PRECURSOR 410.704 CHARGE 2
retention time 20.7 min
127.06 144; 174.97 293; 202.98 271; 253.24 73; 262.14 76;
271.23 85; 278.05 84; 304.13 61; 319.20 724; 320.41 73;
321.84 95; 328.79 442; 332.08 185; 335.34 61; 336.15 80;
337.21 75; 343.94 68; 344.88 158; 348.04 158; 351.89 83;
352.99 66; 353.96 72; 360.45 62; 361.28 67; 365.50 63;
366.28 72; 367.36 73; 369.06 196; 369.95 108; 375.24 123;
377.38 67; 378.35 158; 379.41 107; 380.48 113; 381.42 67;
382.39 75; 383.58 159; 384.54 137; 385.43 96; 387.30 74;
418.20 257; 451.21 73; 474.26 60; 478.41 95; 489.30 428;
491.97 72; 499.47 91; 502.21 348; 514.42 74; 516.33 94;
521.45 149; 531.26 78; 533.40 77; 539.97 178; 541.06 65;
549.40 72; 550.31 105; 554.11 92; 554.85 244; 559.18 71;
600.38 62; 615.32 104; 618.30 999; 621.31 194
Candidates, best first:
1) AMEAVGSR 99%
Modifications: none
Calculated mass: 819.3909 Da
Backbone bonds with an ion: 5 of 7
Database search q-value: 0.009
Precursor neutral mass: 819.393 Da
Residues whose order the peaks leave open: A1-M2, S7-R8
Peaks accounted for:
618.30  y6
319.20  y3
489.30  y5
502.21  b5
174.97  a2 or y1
202.98  b2
418.20  y4
332.08  b3
375.24  y7²⁺ or a4
531.26  a6
262.14  y2
559.18  b6
304.13  a3
474.26  a5

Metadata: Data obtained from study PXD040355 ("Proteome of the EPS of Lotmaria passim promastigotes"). Digestion: trypsin. Instrument = LTQ Orbitrap Velos; fragmentation = CID. Low-resolution MS/MS; allow 0.5 m/z on fragment masses.